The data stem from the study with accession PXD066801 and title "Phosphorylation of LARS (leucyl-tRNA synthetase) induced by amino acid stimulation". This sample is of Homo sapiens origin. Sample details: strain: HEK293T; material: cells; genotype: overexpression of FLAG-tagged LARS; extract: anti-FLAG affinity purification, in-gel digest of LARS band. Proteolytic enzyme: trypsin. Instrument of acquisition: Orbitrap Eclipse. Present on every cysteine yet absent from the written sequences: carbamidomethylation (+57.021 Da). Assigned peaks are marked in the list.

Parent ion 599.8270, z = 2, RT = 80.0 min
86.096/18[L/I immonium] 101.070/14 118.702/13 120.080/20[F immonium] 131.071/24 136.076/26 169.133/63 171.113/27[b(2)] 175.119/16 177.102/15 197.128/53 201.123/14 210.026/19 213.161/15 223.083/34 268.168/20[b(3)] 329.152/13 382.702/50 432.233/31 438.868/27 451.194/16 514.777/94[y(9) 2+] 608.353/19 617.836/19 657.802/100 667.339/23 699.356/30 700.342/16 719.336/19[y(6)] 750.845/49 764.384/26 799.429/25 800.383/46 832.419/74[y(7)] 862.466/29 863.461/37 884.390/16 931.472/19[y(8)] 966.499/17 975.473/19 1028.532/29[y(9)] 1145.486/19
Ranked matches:
  VAPVLETSHVF, 70%
  none of these, 30%